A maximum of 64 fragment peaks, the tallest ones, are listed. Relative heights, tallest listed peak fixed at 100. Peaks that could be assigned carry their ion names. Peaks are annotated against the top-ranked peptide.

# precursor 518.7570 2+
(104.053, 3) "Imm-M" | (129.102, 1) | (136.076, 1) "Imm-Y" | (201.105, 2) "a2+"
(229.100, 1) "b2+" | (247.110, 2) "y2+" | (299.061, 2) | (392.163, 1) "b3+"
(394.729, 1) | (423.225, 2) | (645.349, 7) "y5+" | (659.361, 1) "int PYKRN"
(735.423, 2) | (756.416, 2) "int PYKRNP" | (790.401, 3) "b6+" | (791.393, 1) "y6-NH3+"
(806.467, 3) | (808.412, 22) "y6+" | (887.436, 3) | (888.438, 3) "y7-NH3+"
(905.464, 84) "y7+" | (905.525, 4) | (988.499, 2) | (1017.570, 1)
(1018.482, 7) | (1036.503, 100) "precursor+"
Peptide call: MPYKRNPM (99%)
Modifications: none; Formula: C45H73N13O11S2; Calculated mass: 1035.4994 Da; Cleavages seen: 4 of 7; From protein: Adenylosuccinate lyase (ADSL, P30566); Protein positions: 292-299; Protein's organism: Homo sapiens; Measured neutral mass: 1035.499 Da

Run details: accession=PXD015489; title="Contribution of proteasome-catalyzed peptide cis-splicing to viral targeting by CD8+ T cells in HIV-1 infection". Derived from Homo sapiens. Conditions of this sample: strain: C8166; material: T cell line cells; treatment: HIV-1 IIIB infection; extract: HLA class I-bound peptides (W6/32 immunoprecipitation). The peptides were not produced by a protease digestion step. Instrument | Orbitrap Fusion Lumos.